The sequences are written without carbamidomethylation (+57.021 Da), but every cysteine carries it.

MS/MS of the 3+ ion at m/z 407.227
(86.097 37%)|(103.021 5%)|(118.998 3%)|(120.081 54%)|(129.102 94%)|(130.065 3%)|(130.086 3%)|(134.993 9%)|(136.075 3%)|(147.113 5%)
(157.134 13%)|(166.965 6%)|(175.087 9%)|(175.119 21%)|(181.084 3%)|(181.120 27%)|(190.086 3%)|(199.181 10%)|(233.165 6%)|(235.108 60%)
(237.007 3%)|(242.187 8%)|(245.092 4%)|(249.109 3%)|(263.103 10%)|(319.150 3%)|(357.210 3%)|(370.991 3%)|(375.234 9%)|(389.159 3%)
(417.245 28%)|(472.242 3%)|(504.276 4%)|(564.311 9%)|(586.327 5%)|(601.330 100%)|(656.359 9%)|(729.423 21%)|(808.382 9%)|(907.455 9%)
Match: ALKVEDFLER
Chance of being right: 0.99
Alternatives: none
Modified residues: none
Calculated monoisotopic mass: 1218.6608 Da
Matched intensity: 32%
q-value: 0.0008
Order taken from the database: A1-K3, E5-D6, L8-E9
Labelled peaks:
175.119,y1 +R
417.245,y3 +LE
564.311,y4 +F
808.382,y6 +ED
907.455,y7 +V
656.359,b6
157.134,a2
357.210,internal KVE
472.242,internal KVED
86.097,imm(L/I)
120.081,imm(F)

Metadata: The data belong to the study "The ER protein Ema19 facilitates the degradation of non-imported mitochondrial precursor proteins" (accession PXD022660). The study covers Chlamydomonas reinhardtii and Saccharomyces cerevisiae. Recorded for this sample: material: cell lysate; medium: full medium with 2% glucose; extract: GFP-Trap co-immunoprecipitation, on-bead tryptic digest. For digestion, trypsin was used. Mass spectrometer: Q Exactive HF. Where isotope peaks gave a fragment's charge, it was converted to its singly charged m/z.